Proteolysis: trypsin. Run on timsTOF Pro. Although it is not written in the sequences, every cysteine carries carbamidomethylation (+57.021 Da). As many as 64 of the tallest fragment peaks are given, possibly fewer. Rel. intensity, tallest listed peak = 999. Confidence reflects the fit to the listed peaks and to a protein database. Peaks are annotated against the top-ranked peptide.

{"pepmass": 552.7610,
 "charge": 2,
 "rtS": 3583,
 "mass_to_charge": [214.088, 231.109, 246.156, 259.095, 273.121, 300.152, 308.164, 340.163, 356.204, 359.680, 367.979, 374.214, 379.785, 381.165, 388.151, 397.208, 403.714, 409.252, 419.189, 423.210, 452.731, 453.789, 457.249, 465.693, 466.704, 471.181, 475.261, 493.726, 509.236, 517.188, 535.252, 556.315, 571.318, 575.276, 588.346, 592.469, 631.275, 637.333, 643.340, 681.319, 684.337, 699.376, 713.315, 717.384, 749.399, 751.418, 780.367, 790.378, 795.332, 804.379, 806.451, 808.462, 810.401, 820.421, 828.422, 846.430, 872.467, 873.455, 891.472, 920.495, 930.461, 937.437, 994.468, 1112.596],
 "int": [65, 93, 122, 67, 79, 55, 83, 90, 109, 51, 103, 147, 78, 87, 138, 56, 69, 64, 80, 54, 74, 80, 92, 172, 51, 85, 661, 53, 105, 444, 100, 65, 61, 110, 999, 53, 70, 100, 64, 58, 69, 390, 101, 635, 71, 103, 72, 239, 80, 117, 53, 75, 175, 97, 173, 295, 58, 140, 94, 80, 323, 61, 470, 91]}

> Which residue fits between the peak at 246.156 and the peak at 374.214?
gap=128.058; residue=glutamine (Q); residue mass=128.059

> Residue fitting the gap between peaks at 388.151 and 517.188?
Delta = 129.037; match: glutamate (E) (residue mass 129.043).

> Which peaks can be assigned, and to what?
246.16 [y2 +AR]; 374.21 [y3 +Q]; 475.26 [y4 +T]; 588.35 [y5 +L]; 717.38 [y6 +E]; 846.43 [y7 +E]; 388.15 [b3 +[-17.0265]-QFE]; 517.19 [b4 +E]; 356.20 [y3-H2O]; 457.25 [y4-H2O]; 571.32 [y5-NH3]; 699.38 [y6-H2O]; 828.42 [y7-H2O]; 713.32 [b6-H2O]

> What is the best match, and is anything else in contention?
1. [-17.0265]-QFEELTQAR, 99%

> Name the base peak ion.
m/z 588.346: y5, the last 5 residues (LTQAR), charge 1+.

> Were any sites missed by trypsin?
The peptide contains none.